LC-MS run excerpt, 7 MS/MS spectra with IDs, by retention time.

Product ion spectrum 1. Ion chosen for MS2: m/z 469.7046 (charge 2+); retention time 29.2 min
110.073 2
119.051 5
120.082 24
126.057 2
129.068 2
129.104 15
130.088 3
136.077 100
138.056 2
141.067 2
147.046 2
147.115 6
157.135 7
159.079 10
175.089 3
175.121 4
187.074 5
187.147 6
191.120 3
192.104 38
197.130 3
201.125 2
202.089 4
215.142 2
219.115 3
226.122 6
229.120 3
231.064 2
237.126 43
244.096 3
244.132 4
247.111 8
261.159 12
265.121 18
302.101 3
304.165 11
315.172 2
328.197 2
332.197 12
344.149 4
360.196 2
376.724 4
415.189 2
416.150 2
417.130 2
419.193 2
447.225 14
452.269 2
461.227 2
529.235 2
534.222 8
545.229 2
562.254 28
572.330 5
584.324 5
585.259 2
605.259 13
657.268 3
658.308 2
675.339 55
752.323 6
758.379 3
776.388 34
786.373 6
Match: DAFADDER - 0.90
Theoretical neutral mass: 937.3777 Da
Fragment ions:
110.073 2 ?
119.051 5 ?
120.082 24 immonium F
126.057 2 ?
129.068 2 ?
129.104 15 ?
130.088 3 ?
136.077 100 ?
138.056 2 ?
141.067 2 ?
147.046 2 ?
147.115 6 ?
157.135 7 ?
159.079 10 a2
175.089 3 ?
175.121 4 y1
187.074 5 b2
187.147 6 ?
191.120 3 ?
192.104 38 ?
197.130 3 ?
201.125 2 ?
202.089 4 ?
215.142 2 ?
219.115 3 ?
226.122 6 ?
229.120 3 ?
231.064 2 ?
237.126 43 ?
244.096 3 ?
244.132 4 ?
247.111 8 ?
261.159 12 ?
265.121 18 ?
302.101 3 ?
304.165 11 y2
315.172 2 ?
328.197 2 ?
332.197 12 ?
344.149 4 ?
360.196 2 ?
376.724 4 ?
415.189 2 ?
416.150 2 ?
417.130 2 ?
419.193 2 y3
447.225 14 ?
452.269 2 ?
461.227 2 ?
529.235 2 ?
534.222 8 y4
545.229 2 ?
562.254 28 ?
572.330 5 ?
584.324 5 ?
585.259 2 ?
605.259 13 y5
657.268 3 ?
658.308 2 ?
675.339 55 ?
752.323 6 y6
758.379 3 ?
776.388 34 ?
786.373 6 ?
Apparently also in the isolation window: YTIDDANK, 2+, precursor 470.23. Ions: y1 147.115, y2 261.159, b2 265.121, y3 332.197, y4 447.225, y5 562.254, y6 675.339, y7 776.388

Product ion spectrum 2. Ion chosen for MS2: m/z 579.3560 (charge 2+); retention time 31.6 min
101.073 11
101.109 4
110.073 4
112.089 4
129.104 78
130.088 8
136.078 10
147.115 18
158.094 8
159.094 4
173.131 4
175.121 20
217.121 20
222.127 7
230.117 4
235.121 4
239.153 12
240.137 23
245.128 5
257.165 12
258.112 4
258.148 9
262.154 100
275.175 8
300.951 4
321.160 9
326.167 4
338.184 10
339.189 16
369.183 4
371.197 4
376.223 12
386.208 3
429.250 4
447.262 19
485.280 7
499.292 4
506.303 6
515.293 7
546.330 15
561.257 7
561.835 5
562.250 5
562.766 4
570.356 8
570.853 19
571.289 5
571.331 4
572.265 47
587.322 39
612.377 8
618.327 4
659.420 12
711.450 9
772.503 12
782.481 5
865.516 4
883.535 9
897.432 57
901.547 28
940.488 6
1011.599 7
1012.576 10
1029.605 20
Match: KQELLVATQK - 0.99
Theoretical neutral mass: 1156.6816 Da
Fragment ions:
101.073 11 immonium Q
101.109 4 a1
110.073 4 ?
112.089 4 ?
129.104 78 y1-H2O
130.088 8 y1-NH3
136.078 10 ?
147.115 18 y1
158.094 8 ?
159.094 4 ?
173.131 4 ?
175.121 20 ?
217.121 20 ?
222.127 7 ?
230.117 4 ?
235.121 4 ?
239.153 12 b2-H2O
240.137 23 b2-NH3
245.128 5 ?
257.165 12 b2
258.112 4 ?
258.148 9 y2-NH3
262.154 100 ?
275.175 8 y2
300.951 4 ?
321.160 9 ?
326.167 4 ?
338.184 10 ?
339.189 16 ?
369.183 4 b3-NH3
371.197 4 internal-QEL
376.223 12 y3
386.208 3 b3
429.250 4 y4-H2O
447.262 19 y4
485.280 7 ?
499.292 4 b4
506.303 6 b9++
515.293 7 ?
546.330 15 y5
561.257 7 ?
561.835 5 ?
562.250 5 ?
562.766 4 ?
570.356 8 parent-H2O++
570.853 19 ?
571.289 5 ?
571.331 4 ?
572.265 47 ?
587.322 39 ?
612.377 8 b5
618.327 4 ?
659.420 12 y6
711.450 9 b6
772.503 12 y7
782.481 5 b7
865.516 4 b8-H2O
883.535 9 b8
897.432 57 ?
901.547 28 y8
940.488 6 ?
1011.599 7 b9
1012.576 10 y9-NH3
1029.605 20 y9

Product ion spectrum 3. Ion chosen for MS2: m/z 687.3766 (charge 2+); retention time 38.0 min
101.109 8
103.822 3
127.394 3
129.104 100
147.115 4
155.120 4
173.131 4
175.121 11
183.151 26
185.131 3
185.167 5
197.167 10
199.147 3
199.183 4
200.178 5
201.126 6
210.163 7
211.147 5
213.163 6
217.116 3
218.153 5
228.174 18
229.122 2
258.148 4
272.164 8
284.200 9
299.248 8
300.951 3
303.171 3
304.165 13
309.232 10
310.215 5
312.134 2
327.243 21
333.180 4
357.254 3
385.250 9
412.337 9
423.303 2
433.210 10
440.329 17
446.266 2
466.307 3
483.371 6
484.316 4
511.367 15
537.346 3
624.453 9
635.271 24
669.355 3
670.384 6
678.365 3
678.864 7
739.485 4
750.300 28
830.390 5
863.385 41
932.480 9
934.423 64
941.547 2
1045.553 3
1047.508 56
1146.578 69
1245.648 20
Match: KVVLAIDSDEER - 0.99
Theoretical neutral mass: 1372.7198 Da
Fragment ions:
101.109 8 a1
103.822 3 ?
127.394 3 ?
129.104 100 ?
147.115 4 ?
155.120 4 ?
173.131 4 ?
175.121 11 y1
183.151 26 ?
185.131 3 internal-LA
185.167 5 internal-VL-CO
197.167 10 ?
199.147 3 internal-VV
199.183 4 ?
200.178 5 a2
201.126 6 internal-ID-CO
210.163 7 b2-H2O
211.147 5 b2-NH3
213.163 6 internal-VL
217.116 3 ?
218.153 5 ?
228.174 18 b2
229.122 2 internal-ID
258.148 4 ?
272.164 8 ?
284.200 9 internal-VLA
299.248 8 a3
300.951 3 ?
303.171 3 ?
304.165 13 y2
309.232 10 b3-H2O
310.215 5 b3-NH3
312.134 2 ?
327.243 21 b3
333.180 4 ?
357.254 3 ?
385.250 9 ?
412.337 9 a4
423.303 2 b4-NH3
433.210 10 y3
440.329 17 b4
446.266 2 ?
466.307 3 ?
483.371 6 a5
484.316 4 ?
511.367 15 b5
537.346 3 ?
624.453 9 b6
635.271 24 y5
669.355 3 ?
670.384 6 ?
678.365 3 parent-H2O++
678.864 7 parent-NH3++
739.485 4 b7
750.300 28 y6
830.390 5 ?
863.385 41 y7
932.480 9 ?
934.423 64 y8
941.547 2 b9
1045.553 3 ?
1047.508 56 y9
1146.578 69 y10
1245.648 20 y11

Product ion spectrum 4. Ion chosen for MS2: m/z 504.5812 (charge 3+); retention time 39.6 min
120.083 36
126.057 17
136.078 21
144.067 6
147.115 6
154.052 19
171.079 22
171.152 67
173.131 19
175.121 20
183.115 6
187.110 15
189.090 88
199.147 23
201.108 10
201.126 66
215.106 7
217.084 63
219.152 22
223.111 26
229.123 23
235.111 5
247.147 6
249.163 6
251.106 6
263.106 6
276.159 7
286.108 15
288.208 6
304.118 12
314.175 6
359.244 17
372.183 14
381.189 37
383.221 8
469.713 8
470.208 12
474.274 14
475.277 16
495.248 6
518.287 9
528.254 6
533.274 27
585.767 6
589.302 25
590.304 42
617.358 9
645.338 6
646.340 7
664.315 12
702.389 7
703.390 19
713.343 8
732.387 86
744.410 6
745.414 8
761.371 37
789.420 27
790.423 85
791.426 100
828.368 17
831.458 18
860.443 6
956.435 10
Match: DLLDVQDTNDHAR - 0.90
Theoretical neutral mass: 1510.7012 Da
Fragment ions:
120.083 36 ?
126.057 17 ?
136.078 21 ?
144.067 6 ?
147.115 6 ?
154.052 19 ?
171.079 22 ?
171.152 67 ?
173.131 19 ?
175.121 20 y1
183.115 6 ?
187.110 15 ?
189.090 88 ?
199.147 23 ?
201.108 10 ?
201.126 66 a2
215.106 7 ?
217.084 63 ?
219.152 22 ?
223.111 26 ?
229.123 23 b2
235.111 5 ?
247.147 6 ?
249.163 6 ?
251.106 6 ?
263.106 6 ?
276.159 7 ?
286.108 15 ?
288.208 6 ?
304.118 12 ?
314.175 6 ?
359.244 17 ?
372.183 14 ?
381.189 37 ?
383.221 8 y3
469.713 8 y8-H2O++
470.208 12 y8-NH3++
474.274 14 ?
475.277 16 ?
495.248 6 ?
518.287 9 ?
528.254 6 y9++
533.274 27 ?
585.767 6 y10++
589.302 25 ?
590.304 42 ?
617.358 9 ?
645.338 6 ?
646.340 7 ?
664.315 12 ?
702.389 7 ?
703.390 19 ?
713.343 8 y6
732.387 86 ?
744.410 6 ?
745.414 8 ?
761.371 37 ?
789.420 27 ?
790.423 85 ?
791.426 100 ?
828.368 17 y7
831.458 18 ?
860.443 6 ?
956.435 10 y8
Apparently also in the isolation window: SESLDDALR, 2+, precursor 503.25. Ions: b2 217.084, y2 288.208, b3 304.118, y3 359.244, y4 474.274, y5 589.302, y6 702.389, y7 789.420

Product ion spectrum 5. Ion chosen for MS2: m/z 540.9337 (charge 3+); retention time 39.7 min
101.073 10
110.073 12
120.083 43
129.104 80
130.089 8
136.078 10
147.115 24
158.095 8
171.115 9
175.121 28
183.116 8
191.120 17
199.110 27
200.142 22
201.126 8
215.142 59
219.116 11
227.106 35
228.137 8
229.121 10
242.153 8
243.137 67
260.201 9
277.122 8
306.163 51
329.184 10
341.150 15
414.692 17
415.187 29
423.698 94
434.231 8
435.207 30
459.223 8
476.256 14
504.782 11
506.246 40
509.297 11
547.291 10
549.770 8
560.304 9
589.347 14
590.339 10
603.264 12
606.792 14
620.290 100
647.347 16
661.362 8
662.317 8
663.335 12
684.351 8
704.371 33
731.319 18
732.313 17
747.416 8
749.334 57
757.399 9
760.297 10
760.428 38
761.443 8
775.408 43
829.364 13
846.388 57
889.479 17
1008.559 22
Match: AKEFLDAPENAEMR - 0.99
Theoretical neutral mass: 1619.7614 Da
Fragment ions:
101.073 10 ?
110.073 12 ?
120.083 43 immonium F
129.104 80 ?
130.089 8 ?
136.078 10 ?
147.115 24 ?
158.095 8 y1-NH3
171.115 9 ?
175.121 28 y1
183.116 8 b2-NH3
191.120 17 ?
199.110 27 internal-PE-CO
200.142 22 b2
201.126 8 internal-LD-CO
215.142 59 ?
219.116 11 ?
227.106 35 internal-PE
228.137 8 ?
229.121 10 internal-LD
242.153 8 ?
243.137 67 ?
260.201 9 ?
277.122 8 internal-EF
306.163 51 y2
329.184 10 b3
341.150 15 internal-PEN
414.692 17 y7-H2O++
415.187 29 y7-NH3++
423.698 94 y7++
434.231 8 ?
435.207 30 y3
459.223 8 ?
476.256 14 b4
504.782 11 ?
506.246 40 y4
509.297 11 ?
547.291 10 ?
549.770 8 b10-NH3++
560.304 9 ?
589.347 14 b5
590.339 10 ?
603.264 12 y5-NH3
606.792 14 ?
620.290 100 y5
647.347 16 ?
661.362 8 ?
662.317 8 ?
663.335 12 ?
684.351 8 ?
704.371 33 b6
731.319 18 y6-H2O
732.313 17 y6-NH3
747.416 8 a7
749.334 57 y6
757.399 9 b7-H2O
760.297 10 ?
760.428 38 ?
761.443 8 ?
775.408 43 b7
829.364 13 y7-NH3
846.388 57 y7
889.479 17 ?
1008.559 22 ?

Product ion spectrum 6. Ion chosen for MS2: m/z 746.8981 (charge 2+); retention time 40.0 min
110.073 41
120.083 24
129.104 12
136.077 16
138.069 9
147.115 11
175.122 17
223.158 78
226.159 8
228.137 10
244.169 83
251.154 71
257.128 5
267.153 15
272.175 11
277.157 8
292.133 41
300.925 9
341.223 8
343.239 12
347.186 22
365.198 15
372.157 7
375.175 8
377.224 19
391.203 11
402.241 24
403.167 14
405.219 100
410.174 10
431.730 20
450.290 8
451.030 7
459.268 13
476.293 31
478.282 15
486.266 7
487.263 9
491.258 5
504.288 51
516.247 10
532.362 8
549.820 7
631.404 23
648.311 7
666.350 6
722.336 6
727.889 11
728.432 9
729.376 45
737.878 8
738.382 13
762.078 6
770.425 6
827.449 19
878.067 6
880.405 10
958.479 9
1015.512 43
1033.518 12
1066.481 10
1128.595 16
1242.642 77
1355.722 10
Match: HINIGMGGPTSGVPR - 0.99
Theoretical neutral mass: 1491.7616 Da
Fragment ions:
110.073 41 immonium H
120.083 24 ?
129.104 12 ?
136.077 16 ?
138.069 9 ?
147.115 11 ?
175.122 17 y1
223.158 78 a2
226.159 8 ?
228.137 10 internal-IN
244.169 83 ?
251.154 71 b2
257.128 5 ?
267.153 15 ?
272.175 11 y2
277.157 8 ?
292.133 41 ?
300.925 9 ?
341.223 8 internal-INI
343.239 12 ?
347.186 22 b3-H2O
365.198 15 b3
372.157 7 ?
375.175 8 ?
377.224 19 ?
391.203 11 ?
402.241 24 ?
403.167 14 ?
405.219 100 y9-H2O++
410.174 10 ?
431.730 20 ?
450.290 8 a4
451.030 7 ?
459.268 13 ?
476.293 31 ?
478.282 15 b4
486.266 7 ?
487.263 9 ?
491.258 5 ?
504.288 51 ?
516.247 10 ?
532.362 8 ?
549.820 7 ?
631.404 23 ?
648.311 7 ?
666.350 6 b6
722.336 6 ?
727.889 11 ?
728.432 9 ?
729.376 45 ?
737.878 8 ?
738.382 13 parent-NH3++
762.078 6 ?
770.425 6 y8
827.449 19 y9
878.067 6 ?
880.405 10 ?
958.479 9 ?
1015.512 43 y11
1033.518 12 ?
1066.481 10 ?
1128.595 16 y12
1242.642 77 y13
1355.722 10 y14

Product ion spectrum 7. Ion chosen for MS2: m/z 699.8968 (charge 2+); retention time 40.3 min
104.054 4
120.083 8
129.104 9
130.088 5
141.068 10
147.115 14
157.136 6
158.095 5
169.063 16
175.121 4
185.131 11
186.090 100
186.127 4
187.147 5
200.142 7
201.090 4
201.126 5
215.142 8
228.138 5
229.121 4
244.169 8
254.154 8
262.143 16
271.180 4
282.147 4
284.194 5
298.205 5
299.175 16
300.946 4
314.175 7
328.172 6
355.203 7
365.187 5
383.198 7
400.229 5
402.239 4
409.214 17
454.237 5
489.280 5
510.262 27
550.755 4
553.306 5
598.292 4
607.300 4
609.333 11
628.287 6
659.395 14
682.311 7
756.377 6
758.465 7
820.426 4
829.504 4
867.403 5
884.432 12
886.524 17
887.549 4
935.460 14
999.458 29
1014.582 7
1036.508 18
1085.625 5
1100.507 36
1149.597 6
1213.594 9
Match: IAEAQGAVGLTVNR - 0.90
Theoretical neutral mass: 1397.7627 Da
Fragment ions:
104.054 4 ?
120.083 8 ?
129.104 9 ?
130.088 5 ?
141.068 10 ?
147.115 14 ?
157.136 6 a2
158.095 5 y1-NH3
169.063 16 ?
175.121 4 y1
185.131 11 b2
186.090 100 ?
186.127 4 ?
187.147 5 ?
200.142 7 ?
201.090 4 ?
201.126 5 ?
215.142 8 ?
228.138 5 ?
229.121 4 ?
244.169 8 ?
254.154 8 ?
262.143 16 ?
271.180 4 ?
282.147 4 ?
284.194 5 ?
298.205 5 ?
299.175 16 ?
300.946 4 ?
314.175 7 b3
328.172 6 ?
355.203 7 ?
365.187 5 ?
383.198 7 ?
400.229 5 ?
402.239 4 ?
409.214 17 ?
454.237 5 ?
489.280 5 y4
510.262 27 ?
550.755 4 ?
553.306 5 ?
598.292 4 ?
607.300 4 ?
609.333 11 ?
628.287 6 ?
659.395 14 y6
682.311 7 ?
756.377 6 ?
758.465 7 y7
820.426 4 ?
829.504 4 y8
867.403 5 ?
884.432 12 ?
886.524 17 y9
887.549 4 ?
935.460 14 ?
999.458 29 ?
1014.582 7 y10
1036.508 18 ?
1085.625 5 y11
1100.507 36 ?
1149.597 6 ?
1213.594 9 ?

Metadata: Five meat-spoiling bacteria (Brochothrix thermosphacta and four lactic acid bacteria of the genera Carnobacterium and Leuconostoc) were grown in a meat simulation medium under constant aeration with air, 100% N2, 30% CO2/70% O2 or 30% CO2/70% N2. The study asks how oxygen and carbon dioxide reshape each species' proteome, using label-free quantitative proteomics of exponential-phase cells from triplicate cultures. The sample: material: bacterial cells; medium: meat simulation medium; time: exponential growth phase. For digestion, trypsin was used. Measured on Q Exactive HF-X (HCD).